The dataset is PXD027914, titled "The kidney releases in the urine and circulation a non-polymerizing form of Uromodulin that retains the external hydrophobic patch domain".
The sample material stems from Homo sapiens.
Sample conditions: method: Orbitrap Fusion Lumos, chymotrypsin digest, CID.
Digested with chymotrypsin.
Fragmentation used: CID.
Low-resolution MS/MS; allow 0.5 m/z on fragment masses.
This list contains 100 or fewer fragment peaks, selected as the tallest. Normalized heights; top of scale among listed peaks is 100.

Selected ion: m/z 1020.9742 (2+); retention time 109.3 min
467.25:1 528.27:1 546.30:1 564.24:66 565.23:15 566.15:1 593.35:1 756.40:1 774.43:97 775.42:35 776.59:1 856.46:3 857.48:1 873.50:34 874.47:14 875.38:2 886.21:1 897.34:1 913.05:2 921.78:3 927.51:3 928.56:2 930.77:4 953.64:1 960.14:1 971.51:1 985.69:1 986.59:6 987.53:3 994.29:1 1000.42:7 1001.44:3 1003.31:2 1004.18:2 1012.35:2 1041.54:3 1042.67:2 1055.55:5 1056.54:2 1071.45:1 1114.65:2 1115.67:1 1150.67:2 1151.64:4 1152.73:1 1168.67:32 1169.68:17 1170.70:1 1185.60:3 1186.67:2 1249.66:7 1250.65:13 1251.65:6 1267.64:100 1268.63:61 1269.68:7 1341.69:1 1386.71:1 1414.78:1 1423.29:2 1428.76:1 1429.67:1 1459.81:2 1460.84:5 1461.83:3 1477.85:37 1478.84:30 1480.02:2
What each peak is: 1000.42 (y8) | 1185.60 (y10) | 856.46 (b8) | 1041.54 (b10) | 857.48 (b8 isotope) | 1001.44 (y8 isotope) | 1042.67 (b10 isotope) | 1186.67 (y10 isotope)
Suggested sequence: VTVLDVNDNAPTFEQSEY
Confidence: highly likely
Modified residues: none; Chemical formula: C89H133N21O34; Calculated monoisotopic mass: 2039.9324 Da; Precursor mass error: +0.7 ppm; Share of listed intensity explained: 3%; Cleavages seen: 2 of 17; Order taken from the database: V1-D8, N9-A10, P11-Y18